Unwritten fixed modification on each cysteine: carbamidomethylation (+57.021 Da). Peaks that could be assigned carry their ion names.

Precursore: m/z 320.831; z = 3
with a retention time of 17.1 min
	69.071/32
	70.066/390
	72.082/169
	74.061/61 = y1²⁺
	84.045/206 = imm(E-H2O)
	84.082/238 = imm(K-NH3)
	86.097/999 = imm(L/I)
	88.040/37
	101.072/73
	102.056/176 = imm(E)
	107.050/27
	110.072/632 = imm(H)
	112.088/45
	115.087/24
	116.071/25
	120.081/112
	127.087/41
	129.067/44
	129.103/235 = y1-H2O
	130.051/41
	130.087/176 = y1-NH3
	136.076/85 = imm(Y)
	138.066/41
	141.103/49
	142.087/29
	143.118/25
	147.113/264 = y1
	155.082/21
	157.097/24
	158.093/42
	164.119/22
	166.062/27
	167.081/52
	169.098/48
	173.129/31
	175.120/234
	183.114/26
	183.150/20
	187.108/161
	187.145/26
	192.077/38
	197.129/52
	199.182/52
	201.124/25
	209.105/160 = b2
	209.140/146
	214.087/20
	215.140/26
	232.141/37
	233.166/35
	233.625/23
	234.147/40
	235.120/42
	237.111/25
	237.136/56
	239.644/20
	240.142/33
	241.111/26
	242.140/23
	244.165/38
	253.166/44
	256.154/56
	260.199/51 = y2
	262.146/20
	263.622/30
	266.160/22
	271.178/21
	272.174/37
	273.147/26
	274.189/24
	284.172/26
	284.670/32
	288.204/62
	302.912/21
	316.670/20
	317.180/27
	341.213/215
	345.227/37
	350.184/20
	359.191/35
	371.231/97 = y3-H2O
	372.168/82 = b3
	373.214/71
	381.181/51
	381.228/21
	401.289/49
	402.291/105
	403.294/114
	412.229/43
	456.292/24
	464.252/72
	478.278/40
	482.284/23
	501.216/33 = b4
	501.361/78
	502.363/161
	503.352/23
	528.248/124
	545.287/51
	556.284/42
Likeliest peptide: AHYEAEIK
Confidence: 0.90
Could also be: none
PTMs: none; Monoisotopic mass: 959.4712 Da; Explained intensity: 43%; Cleavages seen: 5 of 7; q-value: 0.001; From protein: Glomulin (GLMN, Q92990); Neutral mass: 959.471 Da; Order not shown by the fragments: A1-H2, A5-E6

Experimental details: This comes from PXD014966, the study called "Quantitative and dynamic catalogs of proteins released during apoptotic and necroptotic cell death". Source organism: Homo sapiens. The proteins were cleaved with trypsin. MS/MS fragmentation: HCD.